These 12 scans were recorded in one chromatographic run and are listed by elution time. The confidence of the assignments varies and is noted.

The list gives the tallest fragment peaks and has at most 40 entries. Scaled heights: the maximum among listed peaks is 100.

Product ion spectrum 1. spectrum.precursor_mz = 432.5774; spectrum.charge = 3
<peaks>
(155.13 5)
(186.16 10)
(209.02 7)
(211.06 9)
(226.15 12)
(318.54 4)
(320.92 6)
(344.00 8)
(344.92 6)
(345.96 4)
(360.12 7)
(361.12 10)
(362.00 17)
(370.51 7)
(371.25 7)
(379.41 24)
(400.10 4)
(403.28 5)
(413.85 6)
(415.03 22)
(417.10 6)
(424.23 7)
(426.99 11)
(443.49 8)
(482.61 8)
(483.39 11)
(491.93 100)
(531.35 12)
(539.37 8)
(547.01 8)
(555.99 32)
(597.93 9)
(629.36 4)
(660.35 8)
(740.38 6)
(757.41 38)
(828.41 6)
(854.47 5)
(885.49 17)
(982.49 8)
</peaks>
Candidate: GKKPGAPENRNK
Certainty: firm, 99%
Calculated monoisotopic mass: 1294.7106 Da
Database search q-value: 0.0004
Protein match: Calcium-transporting ATPase (ATP2B4, A0ABM5G715)
What each peak is:
- y4, 531.35
- y5, 660.35
- y6, 757.41
- y6++, 379.41
- y7, 828.41
- y7++, 415.03
- y8, 885.49
- y8++, 443.49
- y9, 982.49
- y9++, 491.93
- y10++, 555.99
- b2, 186.16
- b6, 539.37
- y6-NH3, 740.38
- y10-H2O++, 547.01
- p-H2O+++, 426.99

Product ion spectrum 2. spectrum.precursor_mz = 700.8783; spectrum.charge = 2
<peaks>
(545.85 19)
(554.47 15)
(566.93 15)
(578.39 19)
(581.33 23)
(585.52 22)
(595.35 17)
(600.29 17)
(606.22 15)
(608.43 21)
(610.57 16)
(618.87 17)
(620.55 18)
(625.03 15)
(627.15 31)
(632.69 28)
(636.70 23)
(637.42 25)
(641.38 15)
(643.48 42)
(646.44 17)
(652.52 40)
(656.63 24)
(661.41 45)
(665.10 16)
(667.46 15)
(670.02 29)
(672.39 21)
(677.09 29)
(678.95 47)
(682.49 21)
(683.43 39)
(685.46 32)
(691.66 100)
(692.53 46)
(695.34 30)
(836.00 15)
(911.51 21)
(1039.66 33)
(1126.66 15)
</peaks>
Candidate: SVSRSPAPEKSQK
Certainty: good, 90%
Calculated monoisotopic mass: 1399.7419 Da
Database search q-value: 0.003
Protein match: Serine/arginine-rich splicing factor 5 (SRSF5, A0A6J0TAX6)
What each peak is:
- b7, 685.46
- b9, 911.51
- b10, 1039.66
- b11, 1126.66
- b7-H2O, 667.46
- p-H2O++, 691.66

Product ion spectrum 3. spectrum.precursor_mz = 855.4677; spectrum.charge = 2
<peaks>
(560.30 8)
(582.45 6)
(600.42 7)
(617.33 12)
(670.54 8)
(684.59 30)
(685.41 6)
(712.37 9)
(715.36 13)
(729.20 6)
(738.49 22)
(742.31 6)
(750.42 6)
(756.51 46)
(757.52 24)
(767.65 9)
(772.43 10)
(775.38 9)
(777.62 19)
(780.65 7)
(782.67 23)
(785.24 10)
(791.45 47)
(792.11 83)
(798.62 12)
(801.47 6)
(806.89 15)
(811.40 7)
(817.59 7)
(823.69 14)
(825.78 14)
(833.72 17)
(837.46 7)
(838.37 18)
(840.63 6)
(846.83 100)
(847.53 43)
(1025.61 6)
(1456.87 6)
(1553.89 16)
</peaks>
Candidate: RPPSTAAKSERGEPVK
Certainty: good, 90%
Calculated monoisotopic mass: 1708.9220 Da
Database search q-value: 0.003
Protein match: Microtubule-associated protein (LOC110082048, A0ABM5GRP7)
What each peak is:
- y14, 1456.87
- y14++, 729.20
- y15, 1553.89
- y15++, 777.62
- b10, 1025.61
- b13++, 684.59
- b15++, 782.67
- b8-H2O, 791.45
- p-H2O++, 846.83

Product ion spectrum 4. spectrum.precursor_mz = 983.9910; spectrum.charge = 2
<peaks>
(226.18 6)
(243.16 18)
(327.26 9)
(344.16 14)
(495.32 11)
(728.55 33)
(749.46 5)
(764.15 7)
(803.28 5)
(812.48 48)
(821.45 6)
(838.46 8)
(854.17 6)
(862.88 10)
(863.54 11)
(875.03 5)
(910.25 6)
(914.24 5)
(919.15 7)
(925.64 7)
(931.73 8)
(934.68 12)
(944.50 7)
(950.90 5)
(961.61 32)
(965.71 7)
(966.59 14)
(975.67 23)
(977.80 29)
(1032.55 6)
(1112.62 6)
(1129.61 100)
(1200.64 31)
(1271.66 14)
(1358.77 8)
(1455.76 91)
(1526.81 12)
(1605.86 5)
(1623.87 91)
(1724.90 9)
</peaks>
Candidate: NQTPAPSAAPAPSSSKYHR
Certainty: firm, 99%
Calculated monoisotopic mass: 1965.9657 Da
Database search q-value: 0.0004
Protein match: Disco-interacting protein 2 homolog B isoform X1 (DIP2B, A0ABM5FNM4)
What each peak is:
- y8, 961.61
- y9, 1032.55
- y10, 1129.61
- y11, 1200.64
- y12, 1271.66
- y13, 1358.77
- y14, 1455.76
- y14++, 728.55
- y15, 1526.81
- y15++, 764.15
- y16, 1623.87
- y16++, 812.48
- y17, 1724.90
- y17++, 862.88
- b2, 243.16
- b3, 344.16
- b9, 838.46
- y8-NH3, 944.50
- y10-NH3, 1112.62
- y16-H2O, 1605.86
- y17-H2O++, 854.17
- b2-NH3, 226.18
- b3-NH3, 327.26
- b5-NH3, 495.32
- b8-H2O, 749.46
- b9-NH3, 821.45

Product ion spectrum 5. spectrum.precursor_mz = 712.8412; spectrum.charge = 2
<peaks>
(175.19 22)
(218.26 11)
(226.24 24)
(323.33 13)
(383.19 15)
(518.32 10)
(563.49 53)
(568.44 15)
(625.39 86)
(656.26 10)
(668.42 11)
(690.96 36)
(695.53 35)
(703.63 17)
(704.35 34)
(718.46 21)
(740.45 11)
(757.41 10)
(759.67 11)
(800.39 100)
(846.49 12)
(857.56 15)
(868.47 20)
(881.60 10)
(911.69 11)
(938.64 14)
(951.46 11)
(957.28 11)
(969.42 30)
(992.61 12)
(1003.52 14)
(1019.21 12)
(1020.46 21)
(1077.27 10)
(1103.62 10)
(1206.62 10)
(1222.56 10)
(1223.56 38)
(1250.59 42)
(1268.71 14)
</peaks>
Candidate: AIDRTQDGYTER
Certainty: firm, 99%
Calculated monoisotopic mass: 1423.6692 Da
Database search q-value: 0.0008
Protein match: Synaptic vesicle glycoprotein 2C isoform X1 (SV2C, A0A6J0UHU4)
What each peak is:
- y1, 175.19
- y4, 568.44
- y5, 625.39
- y6, 740.45
- y7, 868.47
- y8, 969.42
- y9++, 563.49
- b7, 800.39
- b8, 857.56
- b9, 1020.46
- b11, 1250.59
- y8-H2O, 951.46
- y10-NH3, 1223.56
- b9-NH3, 1003.52
- b10-H2O, 1103.62
- b6-NH3 or y11-H2O++, 668.42
- y10-H2O or a11, 1222.56

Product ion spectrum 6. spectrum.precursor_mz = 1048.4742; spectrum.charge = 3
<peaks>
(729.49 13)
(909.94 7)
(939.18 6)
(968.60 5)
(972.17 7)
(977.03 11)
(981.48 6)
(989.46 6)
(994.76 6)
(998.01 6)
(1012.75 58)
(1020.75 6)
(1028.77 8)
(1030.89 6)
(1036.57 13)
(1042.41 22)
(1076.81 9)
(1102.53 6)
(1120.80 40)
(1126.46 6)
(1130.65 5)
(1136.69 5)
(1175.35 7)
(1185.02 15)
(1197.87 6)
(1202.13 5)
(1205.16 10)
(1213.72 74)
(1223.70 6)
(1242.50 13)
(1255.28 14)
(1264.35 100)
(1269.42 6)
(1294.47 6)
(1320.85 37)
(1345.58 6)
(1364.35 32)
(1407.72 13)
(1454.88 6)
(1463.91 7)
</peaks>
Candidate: VDNSSLTGESEPQTRSPDC(+57.02)THDNPLETR as its M+1 isotope
Certainty: good, 90%
Calculated monoisotopic mass: 3141.3905 Da
What each peak is:
- y6, 729.49
- y8, 981.48
- y10, 1242.50
- y12, 1454.88
- y17++, 1012.75
- y18++, 1076.81
- y19++, 1120.80
- y20++, 1185.02
- y21++, 1213.72
- y22++, 1264.35
- y23++, 1320.85
- y24++, 1364.35
- y25++, 1407.72
- y26+++, 977.03
- y22-H2O++, 1255.28
- b11-NH3, 1102.53
- p-H2O+++, 1042.41

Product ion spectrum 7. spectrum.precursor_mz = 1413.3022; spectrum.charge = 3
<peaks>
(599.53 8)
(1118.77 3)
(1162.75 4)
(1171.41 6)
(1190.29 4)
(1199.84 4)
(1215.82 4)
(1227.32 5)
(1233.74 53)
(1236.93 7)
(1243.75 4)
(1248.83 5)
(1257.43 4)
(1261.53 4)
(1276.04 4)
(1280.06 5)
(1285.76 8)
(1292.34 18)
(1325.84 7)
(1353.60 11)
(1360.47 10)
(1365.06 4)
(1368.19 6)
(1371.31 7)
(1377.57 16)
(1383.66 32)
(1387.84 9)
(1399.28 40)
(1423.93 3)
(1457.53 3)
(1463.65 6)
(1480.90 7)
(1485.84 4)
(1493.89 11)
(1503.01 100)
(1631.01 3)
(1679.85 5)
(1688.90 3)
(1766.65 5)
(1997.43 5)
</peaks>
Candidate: SRTASLTSAGSVDGSRPRAC(+57.02)THSESSEAMGQVNHTMEVSC(+57.02)
Certainty: good, 90%
Calculated monoisotopic mass: 4236.8641 Da
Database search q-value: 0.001
Protein match: Protein NDRG4 isoform X1 (NDRG4, A0ABM5EU35)
What each peak is:
- y11, 1261.53
- y13, 1463.65
- y16, 1766.65
- y27++, 1503.01
- b12, 1118.77
- b13, 1233.74
- b15, 1377.57
- b17, 1631.01
- b24++, 1236.93
- b25++, 1280.06
- b27++, 1387.84
- b28++, 1423.93
- b37+++, 1292.34
- b6-NH3, 599.53

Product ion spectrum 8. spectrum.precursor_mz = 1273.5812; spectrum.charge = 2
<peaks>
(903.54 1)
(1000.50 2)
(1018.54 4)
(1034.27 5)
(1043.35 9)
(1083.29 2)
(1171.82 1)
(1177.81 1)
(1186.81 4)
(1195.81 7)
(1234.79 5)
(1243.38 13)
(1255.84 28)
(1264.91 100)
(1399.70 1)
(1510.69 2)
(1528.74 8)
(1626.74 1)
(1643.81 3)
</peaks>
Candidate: GMSADRERDENSFSLNSTTSSVR
Certainty: tentative, 60%
Not ruled out: anything else (tentative, 40%)
What each peak is:
- y13, 1399.70
- y14, 1528.74
- y15, 1643.81
- y18++, 1043.35
- b8, 903.54
- b9, 1018.54
- b22++, 1186.81
- y15-NH3, 1626.74
- y18-H2O++, 1034.27
- b9-H2O, 1000.50
- b11-H2O, 1243.38
- p-H2O++, 1264.91

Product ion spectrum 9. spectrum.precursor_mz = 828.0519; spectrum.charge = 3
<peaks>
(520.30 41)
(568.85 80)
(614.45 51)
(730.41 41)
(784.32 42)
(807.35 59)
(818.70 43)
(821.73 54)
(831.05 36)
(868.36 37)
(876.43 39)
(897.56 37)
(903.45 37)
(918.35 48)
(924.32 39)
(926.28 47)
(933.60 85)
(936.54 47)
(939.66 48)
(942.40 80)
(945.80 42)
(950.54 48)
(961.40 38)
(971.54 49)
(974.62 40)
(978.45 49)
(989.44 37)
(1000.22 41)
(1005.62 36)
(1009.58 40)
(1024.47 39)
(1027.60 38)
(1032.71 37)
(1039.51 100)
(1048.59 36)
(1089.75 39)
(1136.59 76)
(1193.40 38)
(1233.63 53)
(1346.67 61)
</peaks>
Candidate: SSSTGNLLDKDDIPPPDYSMSSR
Certainty: good, 90%
Calculated monoisotopic mass: 2481.1329 Da
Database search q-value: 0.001
Protein match: BAR/IMD domain-containing adapter protein 2 (BAIAP2, A0ABM5FN34)
What each peak is:
- y6, 730.41
- y8, 942.40
- y9, 1039.51
- y10, 1136.59
- y16++, 918.35
- b12, 1233.63
- b13, 1346.67

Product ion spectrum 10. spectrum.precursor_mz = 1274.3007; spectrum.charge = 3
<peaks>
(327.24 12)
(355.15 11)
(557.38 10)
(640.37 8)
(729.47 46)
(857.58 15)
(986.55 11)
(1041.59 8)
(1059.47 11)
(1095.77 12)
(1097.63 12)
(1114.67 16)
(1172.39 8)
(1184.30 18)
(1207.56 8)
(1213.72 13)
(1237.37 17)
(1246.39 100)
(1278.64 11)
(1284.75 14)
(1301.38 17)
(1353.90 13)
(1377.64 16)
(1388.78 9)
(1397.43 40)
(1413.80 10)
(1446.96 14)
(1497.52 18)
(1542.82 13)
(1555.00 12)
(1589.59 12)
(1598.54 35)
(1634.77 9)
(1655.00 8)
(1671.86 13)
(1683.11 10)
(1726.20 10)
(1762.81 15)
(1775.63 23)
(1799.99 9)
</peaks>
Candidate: ASLPSGISDTVSSQPGFGFGEKEEEAVQEKPLEATAK
Certainty: firm, 99%
Calculated monoisotopic mass: 3819.8691 Da
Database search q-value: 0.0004
Protein match: Reticulon (RTN4, A0ABM5FDJ8)
What each peak is:
- y7, 729.47
- y8, 857.58
- y9, 986.55
- y10, 1114.67
- y11, 1213.72
- y12, 1284.75
- y13, 1413.80
- y14, 1542.82
- y15, 1671.86
- y16, 1799.99
- y20++, 1095.77
- y23++, 1246.39
- y25++, 1353.90
- y26++, 1397.43
- y27++, 1446.96
- y28++, 1497.52
- y29++, 1555.00
- y30++, 1598.54
- y31++, 1655.00
- y34++, 1775.63
- y34+++, 1184.30
- y23-H2O++, 1237.37
- y24-H2O++, 1301.38
- b12-H2O or y10-NH3, 1097.63

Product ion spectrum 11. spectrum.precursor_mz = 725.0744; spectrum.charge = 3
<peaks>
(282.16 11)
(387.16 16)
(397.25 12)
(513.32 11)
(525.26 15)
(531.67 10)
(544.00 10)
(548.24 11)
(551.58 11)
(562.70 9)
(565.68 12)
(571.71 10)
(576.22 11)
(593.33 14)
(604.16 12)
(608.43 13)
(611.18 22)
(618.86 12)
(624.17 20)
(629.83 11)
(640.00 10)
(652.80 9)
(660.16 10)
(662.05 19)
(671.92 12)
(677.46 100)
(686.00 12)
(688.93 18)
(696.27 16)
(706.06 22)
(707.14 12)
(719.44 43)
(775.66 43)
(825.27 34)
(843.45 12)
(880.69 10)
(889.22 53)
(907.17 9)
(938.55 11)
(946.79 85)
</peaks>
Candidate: SGHDQVVELLLERGAPLLAR
Certainty: good, 90%
Calculated monoisotopic mass: 2172.2015 Da
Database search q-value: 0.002
Protein match: Ankyrin-2 isoform X1 (ANK2, A0ABM5GJJ7)
What each peak is:
- y10++, 548.24
- y14++, 775.66
- y15++, 825.27
- y16++, 889.22
- y16+++, 593.33
- y17++, 946.79
- y18+++, 677.46
- y19+++, 696.27
- b3, 282.16
- b4, 397.25
- b5, 525.26
- b6, 624.17
- p-H2O+++, 719.44

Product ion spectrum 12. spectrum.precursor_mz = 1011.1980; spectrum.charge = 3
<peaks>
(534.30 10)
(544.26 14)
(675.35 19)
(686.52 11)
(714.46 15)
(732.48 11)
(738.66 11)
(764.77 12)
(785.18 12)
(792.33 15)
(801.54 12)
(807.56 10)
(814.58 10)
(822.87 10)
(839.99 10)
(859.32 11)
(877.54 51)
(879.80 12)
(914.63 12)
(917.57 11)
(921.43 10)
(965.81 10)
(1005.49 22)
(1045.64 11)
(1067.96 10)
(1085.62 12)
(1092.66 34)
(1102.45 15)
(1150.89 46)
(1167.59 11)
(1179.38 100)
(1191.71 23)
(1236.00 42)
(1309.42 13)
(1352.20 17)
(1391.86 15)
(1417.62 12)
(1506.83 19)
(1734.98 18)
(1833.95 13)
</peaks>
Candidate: TPESFLGPNAALVDLDSLVSKPTGLSSSTK
Certainty: firm, 99%
Calculated monoisotopic mass: 3030.5761 Da
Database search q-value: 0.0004
Protein match: Epsin-1 isoform X1 (EPN1, A0A6J0U5G0)
What each peak is:
- y9, 877.54
- y11, 1092.66
- y12, 1191.71
- y14, 1391.86
- y15, 1506.83
- y17, 1734.98
- y18, 1833.95
- y18++, 917.57
- y22++, 1102.45
- y23++, 1150.89
- y24++, 1179.38
- y25++, 1236.00
- y26++, 1309.42
- y28++, 1417.62
- b6, 675.35
- b7, 732.48
- b11, 1085.62
- b18++, 921.43
- b5-H2O, 544.26
- b7-H2O, 714.46
- a5, 534.30
- y16-H2O++ or a8, 801.54

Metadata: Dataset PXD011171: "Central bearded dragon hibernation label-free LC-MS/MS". The biological material was derived from Pogona vitticeps. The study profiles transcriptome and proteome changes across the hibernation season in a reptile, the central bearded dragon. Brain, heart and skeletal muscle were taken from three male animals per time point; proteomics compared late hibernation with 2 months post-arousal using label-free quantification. enzyme=trypsin. Spectra from Orbitrap Fusion Lumos. Fragment masses are of low resolution, good to about 0.5 m/z.